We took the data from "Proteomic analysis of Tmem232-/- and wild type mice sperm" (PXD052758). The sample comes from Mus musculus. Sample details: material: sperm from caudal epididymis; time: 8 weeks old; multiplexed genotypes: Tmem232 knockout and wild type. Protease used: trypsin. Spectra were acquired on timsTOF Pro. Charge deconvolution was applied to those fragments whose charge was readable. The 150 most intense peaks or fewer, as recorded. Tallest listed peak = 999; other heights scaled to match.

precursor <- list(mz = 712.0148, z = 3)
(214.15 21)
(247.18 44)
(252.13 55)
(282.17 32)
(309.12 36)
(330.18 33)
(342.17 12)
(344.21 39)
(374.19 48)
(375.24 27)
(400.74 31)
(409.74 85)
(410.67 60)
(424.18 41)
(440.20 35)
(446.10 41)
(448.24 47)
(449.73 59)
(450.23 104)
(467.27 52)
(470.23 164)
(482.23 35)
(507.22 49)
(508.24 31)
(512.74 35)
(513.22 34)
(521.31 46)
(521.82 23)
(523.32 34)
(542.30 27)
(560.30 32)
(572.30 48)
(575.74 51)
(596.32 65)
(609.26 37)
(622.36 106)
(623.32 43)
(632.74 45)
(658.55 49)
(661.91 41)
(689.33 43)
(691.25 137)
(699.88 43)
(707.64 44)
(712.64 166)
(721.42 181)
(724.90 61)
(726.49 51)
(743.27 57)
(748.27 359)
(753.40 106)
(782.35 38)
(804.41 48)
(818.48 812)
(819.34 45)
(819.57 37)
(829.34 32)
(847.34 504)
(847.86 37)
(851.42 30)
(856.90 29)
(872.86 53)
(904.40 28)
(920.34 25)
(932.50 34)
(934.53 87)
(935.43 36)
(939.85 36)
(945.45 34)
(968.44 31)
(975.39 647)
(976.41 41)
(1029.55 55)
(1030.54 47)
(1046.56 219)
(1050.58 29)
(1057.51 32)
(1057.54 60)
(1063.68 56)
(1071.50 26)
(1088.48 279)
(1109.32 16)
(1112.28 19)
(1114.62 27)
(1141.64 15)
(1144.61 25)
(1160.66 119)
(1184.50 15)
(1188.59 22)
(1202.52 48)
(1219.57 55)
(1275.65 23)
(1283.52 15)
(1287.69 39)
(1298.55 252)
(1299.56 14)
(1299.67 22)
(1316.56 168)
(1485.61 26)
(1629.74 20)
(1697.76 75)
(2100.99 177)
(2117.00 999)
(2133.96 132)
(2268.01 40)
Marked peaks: 400.74 -> y7-H2O 2+ | 409.74 -> y7 2+ | 424.18 -> b8 2+ | 470.23 -> QINN internal | 521.31 -> y4 | 622.36 -> y5 | 691.25 -> b6 | 721.42 -> y6 | 748.27 -> b7 | 818.48 -> y7 | 819.34 -> a8 | 829.34 -> b8-H2O | 847.34 -> b8 | 851.42 -> y15-NH3 2+ | 932.50 -> y8 | 975.39 -> b9 | 1029.55 -> y9-NH3 | 1046.56 -> y9 | 1088.48 -> b10 | 1141.64 -> y10-H2O | 1184.50 -> b11-H2O | 1202.52 -> b11 | 1287.69 -> y11 | 1298.55 -> b12-H2O | 1299.56 -> b12-H2O isotope | 1316.56 -> b12
Top candidate: SRGDC[Carbamidomethyl]DGVQINNPVTFQVK (confidence 0.99)
Formula: C89H144N28O31S
Intensity explained: 49%
Bonds covered: 10 of 18
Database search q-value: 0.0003
Protein match: Integrin beta-2 (Itgb2, P11835)
Location: 397-415
Protein's organism: Mus musculus
Measured neutral mass: 2133.023 Da
Order taken from the database: S1-D6, F16-K19